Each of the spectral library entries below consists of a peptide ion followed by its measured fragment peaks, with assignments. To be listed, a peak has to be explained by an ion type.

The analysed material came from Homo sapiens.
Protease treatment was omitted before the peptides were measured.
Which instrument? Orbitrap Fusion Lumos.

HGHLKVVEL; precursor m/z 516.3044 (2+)
<peaks>
    110.071 = 1.2 immonium H
    132.102 = 2.0 y1
    171.149 = 1.6 internal VV-CO
    195.087 = 8.2 b2
    199.144 = 1.5 internal VV
    201.123 = 1.6 internal VE-CO
    229.118 = 5.5 internal VE
    243.134 = 13.5 y2-H2O
    251.150 = 1.0 internal HL
    261.144 = 3.0 y2
    314.135 = 3.0 b3-H2O
    332.146 = 2.4 b3
    360.212 = 2.0 y3
    379.245 = 1.0 internal HLK
    417.236 = 1.3 a4
    445.230 = 5.4 b4
    456.281 = 1.0 internal KVVE
    573.325 = 8.1 b5
    587.376 = 2.6 y5
    644.401 = 3.6 a6
    654.383 = 14.7 b6-H2O
    672.394 = 18.2 b6
    700.460 = 2.5 y6
    743.468 = 10.2 a7
    753.452 = 1.8 b7-H2O
    771.462 = 32.1 b7
    837.519 = 9.2 y7
    872.511 = 8.0 a8
    882.499 = 5.7 b8-H2O
    894.541 = 10.1 y8
    900.506 = 33.4 b8
    1031.599 = 100.0 parent
</peaks>
Confidence: 99%

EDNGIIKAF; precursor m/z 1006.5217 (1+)
<peaks>
    172.072 = 9.8 internal NG
    200.139 = 9.4 internal KA
    230.077 = 3.8 internal DN
    242.186 = 42.1 internal IK
    245.076 = 5.4 b2
    285.155 = 29.0 internal NGI
    287.098 = 12.0 internal DNG
    313.223 = 9.4 internal IKA
    359.119 = 8.7 b3
    365.217 = 61.1 y3
    388.146 = 3.9 a4
    398.130 = 93.6 b4-H2O
    398.239 = 5.0 internal NGII
    399.114 = 20.0 b4-NH3
    400.182 = 12.6 internal DNGI
    416.140 = 100.0 b4
    478.301 = 23.9 y4
    501.229 = 75.3 a5
    511.214 = 25.4 b5-H2O
    512.198 = 33.8 b5-NH3
    529.224 = 51.6 b5
    614.314 = 7.5 a6
    624.297 = 7.3 b6-H2O
    625.281 = 7.1 b6-NH3
    642.308 = 7.8 b6
    762.452 = 6.0 y7
    813.446 = 6.9 a8
    823.430 = 23.9 b8-H2O
    841.440 = 32.5 b8
    988.508 = 5.7 parent-H2O
</peaks>
Confidence: 99%

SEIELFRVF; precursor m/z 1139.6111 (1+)
<peaks>
    120.081 = 9.6 immonium F
    189.086 = 6.6 a2
    215.139 = 5.3 internal EI-CO
    217.082 = 36.3 b2
    233.164 = 6.2 internal LF-CO
    243.133 = 34.5 internal EI
    261.159 = 11.7 internal LF
    265.153 = 4.4 y2
    330.165 = 38.2 b3
    356.217 = 8.9 internal IEL
    417.261 = 8.1 internal LFR
    421.255 = 10.4 y3
    431.213 = 6.4 a4
    441.196 = 16.5 b4-H2O
    459.207 = 72.8 b4
    544.297 = 11.9 a5
    551.300 = 5.3 y4-NH3
    554.281 = 9.5 b5-H2O
    568.323 = 10.0 y4
    572.292 = 29.5 b5
    681.407 = 50.6 y5
    701.349 = 6.9 b6-H2O
    719.363 = 7.7 b6
    810.447 = 9.3 y6
    847.465 = 17.2 a7
    858.435 = 9.1 b7-NH3
    875.460 = 100.0 b7
    923.533 = 66.9 y7
    946.533 = 42.0 a8
    974.528 = 19.9 b8
    1121.599 = 14.2 parent-H2O
    1122.582 = 8.8 parent-NH3
</peaks>
Confidence: 99%

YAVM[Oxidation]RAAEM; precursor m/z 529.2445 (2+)
<peaks>
    102.055 = 1.9 immonium E
    104.053 = 4.8 immonium M
    136.076 = 65.8 immonium Y
    207.113 = 45.9 a2
    235.107 = 39.9 b2
    261.089 = 22.4 y2-H2O
    454.714 = 5.1 b8++
    577.281 = 6.4 y5
    660.314 = 26.7 y6-CH4SO
    708.346 = 7.9 b6
    724.309 = 24.8 y6
    759.381 = 57.4 y7-CH4SO
    779.385 = 17.7 b7
    823.379 = 100.0 y7
    830.419 = 31.2 y8-CH4SO
    844.431 = 21.9 b8-CH4SO
    894.416 = 33.3 y8
    908.430 = 15.1 b8
</peaks>
Confidence: 99%

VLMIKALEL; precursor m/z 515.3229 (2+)
<peaks>
    132.102 = 11.1 y1
    185.164 = 67.3 a2
    213.159 = 39.1 b2
    242.185 = 4.1 internal IK
    243.133 = 8.2 y2-H2O
    313.223 = 3.8 internal IKA
    344.200 = 5.9 b3
    373.226 = 4.9 internal MIK
    442.264 = 7.8 internal KALE
    444.262 = 12.5 internal MIKA
    555.349 = 7.5 y5-H2O
    573.358 = 22.1 y5
    686.446 = 32.4 y6
    769.504 = 5.5 b7
    799.476 = 14.6 y7-H2O
    817.482 = 100.0 y7
    898.542 = 11.9 b8
    930.569 = 13.6 y8
</peaks>
Confidence: 99%